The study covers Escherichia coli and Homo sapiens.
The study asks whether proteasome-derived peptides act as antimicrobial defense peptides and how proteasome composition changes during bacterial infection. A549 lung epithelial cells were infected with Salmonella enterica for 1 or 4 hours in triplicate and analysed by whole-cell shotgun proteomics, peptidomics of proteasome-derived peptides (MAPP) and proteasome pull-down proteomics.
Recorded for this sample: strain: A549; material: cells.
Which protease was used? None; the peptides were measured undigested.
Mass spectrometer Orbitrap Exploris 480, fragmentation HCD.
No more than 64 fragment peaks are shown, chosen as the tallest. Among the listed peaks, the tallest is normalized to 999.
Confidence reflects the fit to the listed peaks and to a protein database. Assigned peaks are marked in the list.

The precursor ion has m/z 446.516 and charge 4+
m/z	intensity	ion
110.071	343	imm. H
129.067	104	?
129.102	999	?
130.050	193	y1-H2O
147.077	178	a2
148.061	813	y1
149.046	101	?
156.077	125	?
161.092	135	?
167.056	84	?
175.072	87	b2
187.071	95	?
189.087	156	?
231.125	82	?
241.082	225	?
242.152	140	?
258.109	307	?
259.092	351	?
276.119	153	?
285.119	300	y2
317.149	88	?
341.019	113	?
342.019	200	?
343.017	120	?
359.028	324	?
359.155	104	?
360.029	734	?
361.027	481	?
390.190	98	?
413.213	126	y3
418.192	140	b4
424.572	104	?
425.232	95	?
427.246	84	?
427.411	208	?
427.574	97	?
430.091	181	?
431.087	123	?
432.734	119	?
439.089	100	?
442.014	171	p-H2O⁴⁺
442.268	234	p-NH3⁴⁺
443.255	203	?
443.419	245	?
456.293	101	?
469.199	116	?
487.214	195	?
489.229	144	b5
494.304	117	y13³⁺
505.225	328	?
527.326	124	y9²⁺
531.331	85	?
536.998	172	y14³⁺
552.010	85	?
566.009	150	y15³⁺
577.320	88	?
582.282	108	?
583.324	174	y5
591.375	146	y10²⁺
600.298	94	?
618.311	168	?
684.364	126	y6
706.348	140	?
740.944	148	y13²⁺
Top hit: SSKDAIKKKLTGIKHE [almost certain, 99%]
Molecular formula: C78H139N23O24
Bonds covered: 12 of 15
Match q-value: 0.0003